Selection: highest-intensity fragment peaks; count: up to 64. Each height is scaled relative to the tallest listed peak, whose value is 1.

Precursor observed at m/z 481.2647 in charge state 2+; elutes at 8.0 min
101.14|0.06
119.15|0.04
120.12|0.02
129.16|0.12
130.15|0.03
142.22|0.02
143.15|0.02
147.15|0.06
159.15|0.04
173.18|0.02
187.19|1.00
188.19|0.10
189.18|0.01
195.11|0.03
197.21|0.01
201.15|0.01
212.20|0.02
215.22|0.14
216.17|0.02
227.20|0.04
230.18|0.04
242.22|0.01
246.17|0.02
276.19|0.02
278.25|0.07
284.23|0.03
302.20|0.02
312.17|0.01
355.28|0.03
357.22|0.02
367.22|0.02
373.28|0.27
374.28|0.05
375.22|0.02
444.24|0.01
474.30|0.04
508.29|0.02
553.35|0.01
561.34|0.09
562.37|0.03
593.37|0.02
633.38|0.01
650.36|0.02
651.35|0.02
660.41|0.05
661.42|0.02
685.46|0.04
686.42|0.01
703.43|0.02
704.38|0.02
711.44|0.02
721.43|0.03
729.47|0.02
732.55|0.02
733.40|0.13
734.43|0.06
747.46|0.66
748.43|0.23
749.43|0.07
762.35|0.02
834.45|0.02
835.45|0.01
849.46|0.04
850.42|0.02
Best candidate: TISVSTPEK
How sure: 99%
Molecular formula: C41H72N10O16 | Monoisotopic mass: 960.5128 Da | Precursor error: +2.2 ppm | Explained intensity: 66% | Protein match: LTD domain-containing protein (Nmar_0616, A9A383) | Location: 966-974 | Protein's organism: Nitrosopumilus maritimus
Labelled peaks: 129.16 -> y1-H2O, 147.15 -> y1, 187.19 -> a2, 215.22 -> b2, 276.19 -> y2, 284.23 -> b3-H2O, 302.20 -> b3, 355.28 -> y3-H2O, 373.28 -> y3, 474.30 -> y4, 561.34 -> y5, 562.37 -> y5 isotope, 660.41 -> y6, 661.42 -> y6 isotope, 747.46 -> y7, 748.43 -> y7 isotope

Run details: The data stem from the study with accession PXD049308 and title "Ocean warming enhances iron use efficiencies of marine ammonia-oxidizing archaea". The sample was prepared from Nitrosopumilus maritimus SCM1. The sample: strain: SCM1; material: whole cells; medium: trace metal clean medium with 1 mM ammonia. For digestion, trypsin was used. Analysis was carried out on Orbitrap Fusion. Fragments were measured at unit resolution, so match them within 0.5 m/z.